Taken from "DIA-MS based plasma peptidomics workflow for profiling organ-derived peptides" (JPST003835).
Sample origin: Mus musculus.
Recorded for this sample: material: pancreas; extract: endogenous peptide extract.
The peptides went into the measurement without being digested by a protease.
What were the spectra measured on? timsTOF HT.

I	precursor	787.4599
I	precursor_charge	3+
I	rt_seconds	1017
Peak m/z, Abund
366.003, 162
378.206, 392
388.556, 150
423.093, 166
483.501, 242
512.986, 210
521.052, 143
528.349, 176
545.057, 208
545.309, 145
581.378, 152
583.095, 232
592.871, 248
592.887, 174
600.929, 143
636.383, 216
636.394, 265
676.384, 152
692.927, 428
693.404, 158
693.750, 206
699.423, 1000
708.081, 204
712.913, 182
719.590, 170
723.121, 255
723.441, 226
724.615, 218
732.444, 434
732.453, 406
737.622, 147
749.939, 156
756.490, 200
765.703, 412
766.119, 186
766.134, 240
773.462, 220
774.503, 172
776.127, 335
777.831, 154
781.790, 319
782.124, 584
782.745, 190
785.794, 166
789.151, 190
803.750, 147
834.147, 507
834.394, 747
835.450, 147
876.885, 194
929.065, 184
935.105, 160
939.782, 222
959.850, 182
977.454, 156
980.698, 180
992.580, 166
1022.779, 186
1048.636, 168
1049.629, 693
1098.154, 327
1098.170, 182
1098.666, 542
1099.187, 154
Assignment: VAAKKTKKSLESINSRLQLVM(ox) (high)
Precursor error: -1.8 ppm
Share of listed intensity explained: 19%
Bond coverage: 8 of 20
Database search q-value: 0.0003
Neutral mass: 2359.358 Da
Order not shown by the fragments: V1-L10, S15-Q18
Peak assignments: 378.206 [y3], 528.349 [b10^2], 545.309 [y9^2], 581.378 [b6-18], 592.871 [b11^2], 636.383 [b12^2], 692.927 [b13^2], 749.939 [b14^2], 781.790 [prec-17^3], 782.124 [prec-17^3+i], 1048.636 [b19^2], 1098.170 [b20^2]